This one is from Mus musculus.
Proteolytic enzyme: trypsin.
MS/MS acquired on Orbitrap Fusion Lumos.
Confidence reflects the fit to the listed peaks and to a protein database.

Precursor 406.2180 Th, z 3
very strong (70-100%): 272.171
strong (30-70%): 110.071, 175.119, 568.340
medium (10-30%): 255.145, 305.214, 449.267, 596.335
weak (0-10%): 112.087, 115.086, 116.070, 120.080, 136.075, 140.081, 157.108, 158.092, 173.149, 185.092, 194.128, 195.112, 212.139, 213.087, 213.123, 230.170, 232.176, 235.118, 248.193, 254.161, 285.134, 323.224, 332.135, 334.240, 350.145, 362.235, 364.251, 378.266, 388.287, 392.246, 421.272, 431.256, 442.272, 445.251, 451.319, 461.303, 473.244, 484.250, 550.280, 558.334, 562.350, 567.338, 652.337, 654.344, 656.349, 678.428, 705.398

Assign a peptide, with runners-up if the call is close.
(tmtpro)-SGFHPDPR
Estimated confidence: 0.99
Not ruled out: nothing close

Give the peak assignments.
- 110.071: immonium H
- 112.087: immonium R-NH3
- 120.080: immonium F
- 157.108: y1-H2O
- 158.092: y1-NH3
- 175.119: y1
- 185.092: internal-PD-CO
- 213.087: internal-PD
- 235.118: internal-HP
- 254.161: y2-H2O
- 255.145: y2-NH3
- 272.171: y2
- 285.134: internal-FH
- 305.214: intact tag
- 350.145: internal-HPD
- 364.251: a1
- 392.246: b1
- 421.272: a2
- 431.256: b2-H2O
- 449.267: b2
- 473.244: b6++
- 484.250: y4
- 568.340: a3
- 596.335: b3

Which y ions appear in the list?
y1, y2 and y4.

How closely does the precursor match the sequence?
theoretical_mz=406.2180; error=0.0 ppm.